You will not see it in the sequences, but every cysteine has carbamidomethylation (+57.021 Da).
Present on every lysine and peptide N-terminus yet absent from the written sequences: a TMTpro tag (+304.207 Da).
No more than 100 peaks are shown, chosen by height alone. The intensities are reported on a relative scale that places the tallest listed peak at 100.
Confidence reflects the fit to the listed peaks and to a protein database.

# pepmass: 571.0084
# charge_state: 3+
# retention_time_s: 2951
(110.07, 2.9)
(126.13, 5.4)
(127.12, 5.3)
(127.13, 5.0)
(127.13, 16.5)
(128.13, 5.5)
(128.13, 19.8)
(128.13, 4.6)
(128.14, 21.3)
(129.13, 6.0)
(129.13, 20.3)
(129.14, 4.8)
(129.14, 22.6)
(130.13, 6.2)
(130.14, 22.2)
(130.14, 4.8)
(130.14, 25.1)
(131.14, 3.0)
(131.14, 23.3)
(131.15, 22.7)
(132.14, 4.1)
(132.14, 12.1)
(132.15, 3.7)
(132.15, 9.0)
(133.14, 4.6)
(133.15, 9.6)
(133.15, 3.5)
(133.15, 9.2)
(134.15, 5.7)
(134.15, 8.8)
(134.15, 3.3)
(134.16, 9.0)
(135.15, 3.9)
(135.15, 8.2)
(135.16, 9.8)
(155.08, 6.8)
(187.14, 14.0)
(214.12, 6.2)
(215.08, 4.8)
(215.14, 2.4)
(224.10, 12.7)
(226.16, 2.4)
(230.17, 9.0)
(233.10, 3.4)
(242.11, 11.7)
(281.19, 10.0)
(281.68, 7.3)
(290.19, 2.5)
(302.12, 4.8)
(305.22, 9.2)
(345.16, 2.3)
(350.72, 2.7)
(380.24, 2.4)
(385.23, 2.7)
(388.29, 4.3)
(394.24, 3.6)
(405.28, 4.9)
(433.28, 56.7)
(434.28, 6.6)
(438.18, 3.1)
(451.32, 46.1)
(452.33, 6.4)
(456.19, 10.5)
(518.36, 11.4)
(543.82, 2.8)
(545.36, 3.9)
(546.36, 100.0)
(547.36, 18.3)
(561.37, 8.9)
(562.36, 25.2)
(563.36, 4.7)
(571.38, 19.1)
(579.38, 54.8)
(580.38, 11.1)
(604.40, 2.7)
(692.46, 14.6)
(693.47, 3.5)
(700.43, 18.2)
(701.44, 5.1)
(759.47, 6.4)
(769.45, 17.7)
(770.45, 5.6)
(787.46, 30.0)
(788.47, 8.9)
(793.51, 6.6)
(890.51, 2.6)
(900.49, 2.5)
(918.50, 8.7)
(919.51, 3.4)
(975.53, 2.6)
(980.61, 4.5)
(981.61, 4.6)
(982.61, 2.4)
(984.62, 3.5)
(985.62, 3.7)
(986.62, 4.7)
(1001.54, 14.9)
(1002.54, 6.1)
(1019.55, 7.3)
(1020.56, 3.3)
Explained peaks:
- 451.32: y1
- 226.16: y1^2
- 579.38: y2
- 290.19: y2^2
- 692.46: y3
- 793.51: y4
- 433.28: b1
- 546.36: b2
- 700.43: b4
- 787.46: b5
- 918.50: b6
- 1019.55: b7
- 561.37: y2-H2O
- 562.36: y2-NH3
- 281.68: y2-NH3^2
- 769.45: b5-H2O
- 900.49: b6-H2O
- 1001.54: b7-H2O
- 405.28: a1
- 518.36: a2
- 759.47: a5
- 890.51: a6
- 155.08: int(PG)
- 187.14: int(TI-CO)
- 215.08: int(MT-H2O)
- 215.14: int(TI)
- 224.10: int(PGS-H2O)
- 233.10: int(MT)
- 242.11: int(PGS)
- 305.22: whole tag
- 126.13: tag reporter
- 127.12: tag reporter
- 127.13: tag reporter
- 127.13: tag reporter
- 128.13: tag reporter
- 128.13: tag reporter
- 128.13: tag reporter
- 128.14: tag reporter
- 129.13: tag reporter
- 129.13: tag reporter
- 129.14: tag reporter
- 129.14: tag reporter
- 130.13: tag reporter
- 130.14: tag reporter
- 130.14: tag reporter
- 130.14: tag reporter
- 131.14: tag reporter
- 131.14: tag reporter
- 131.15: tag reporter
- 132.14: tag reporter
- 132.14: tag reporter
- 132.15: tag reporter
- 132.15: tag reporter
- 133.14: tag reporter
- 133.15: tag reporter
- 133.15: tag reporter
- 133.15: tag reporter
- 134.15: tag reporter
- 134.15: tag reporter
- 134.15: tag reporter
- 134.16: tag reporter
- 135.15: tag reporter
- 135.15: tag reporter
- 135.16: tag reporter
- 434.28: b1 isotope
- 452.33: y1 isotope
- 547.36: b2 isotope
- 563.36: y2-NH3 isotope
- 580.38: y2 isotope
- 693.47: y3 isotope
- 701.44: b4 isotope
- 770.45: b5-H2O isotope
- 788.47: b5 isotope
- 919.51: b6 isotope
- 1002.54: b7-H2O isotope
- 1020.56: b7 isotope
Match: QLPGSMTIQK (confident, 99%)
Modifications: only the fixed ones
Chemical formula: C63[13C]14H133N15[15N]4O21S
Precursor mass error: +2.2 ppm
From protein: Tubulin-specific chaperone E (TBCE, Q15813)
Position in protein: 464-473
Neutral mass: 1710.003 Da
Residues the ladder does not order: P3-G4

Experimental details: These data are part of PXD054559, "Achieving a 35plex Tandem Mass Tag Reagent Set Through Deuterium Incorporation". In terms of species, the sample is from Homo sapiens. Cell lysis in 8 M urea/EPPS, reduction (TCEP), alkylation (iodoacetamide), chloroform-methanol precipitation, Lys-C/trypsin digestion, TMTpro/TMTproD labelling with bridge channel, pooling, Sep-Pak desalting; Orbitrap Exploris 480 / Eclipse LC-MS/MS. Sample details: material: cells. Digestion: trypsin. The fragmentation method was HCD.